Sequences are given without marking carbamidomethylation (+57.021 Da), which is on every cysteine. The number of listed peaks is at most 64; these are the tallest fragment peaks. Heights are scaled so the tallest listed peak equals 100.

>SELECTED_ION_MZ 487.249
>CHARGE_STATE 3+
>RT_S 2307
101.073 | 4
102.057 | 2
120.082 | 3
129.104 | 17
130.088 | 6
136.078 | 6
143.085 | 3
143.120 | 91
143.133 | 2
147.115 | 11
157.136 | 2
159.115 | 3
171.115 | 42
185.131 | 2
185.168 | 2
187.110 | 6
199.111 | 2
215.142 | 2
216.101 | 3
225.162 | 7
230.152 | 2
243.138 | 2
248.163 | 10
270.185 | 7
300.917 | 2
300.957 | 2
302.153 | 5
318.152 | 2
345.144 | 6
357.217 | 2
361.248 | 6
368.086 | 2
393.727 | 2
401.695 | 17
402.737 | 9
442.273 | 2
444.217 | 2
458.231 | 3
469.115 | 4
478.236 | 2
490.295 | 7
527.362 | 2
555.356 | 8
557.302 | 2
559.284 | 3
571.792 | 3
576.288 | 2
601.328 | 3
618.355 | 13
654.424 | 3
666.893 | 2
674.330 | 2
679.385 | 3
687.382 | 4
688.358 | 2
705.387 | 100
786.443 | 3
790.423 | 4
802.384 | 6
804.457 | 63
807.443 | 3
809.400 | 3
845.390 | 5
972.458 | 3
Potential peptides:
1. GLM[Oxidation]GLYDNYNKR: 0.70
Precursor neutral mass: 1458.725 Da
What each peak is: 136.08 (immonium Y), 143.12 (a_2), 171.12 (b_2), 318.15 (b_3), 571.79 (y_9^2), 809.40 (y_6), 972.46 (y_7)

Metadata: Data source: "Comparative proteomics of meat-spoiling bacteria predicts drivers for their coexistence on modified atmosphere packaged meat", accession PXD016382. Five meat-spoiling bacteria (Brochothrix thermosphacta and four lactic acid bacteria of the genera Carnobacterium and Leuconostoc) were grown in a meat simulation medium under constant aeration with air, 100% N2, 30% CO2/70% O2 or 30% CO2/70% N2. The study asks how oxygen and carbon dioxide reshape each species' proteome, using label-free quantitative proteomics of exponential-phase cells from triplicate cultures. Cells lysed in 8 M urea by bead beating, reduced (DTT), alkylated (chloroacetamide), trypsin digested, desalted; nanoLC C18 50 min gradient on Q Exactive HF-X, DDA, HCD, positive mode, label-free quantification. The sample: material: bacterial cells; medium: meat simulation medium; time: exponential growth phase. The proteins had been digested by trypsin. Mass spectrometer Q Exactive HF-X, fragmentation HCD.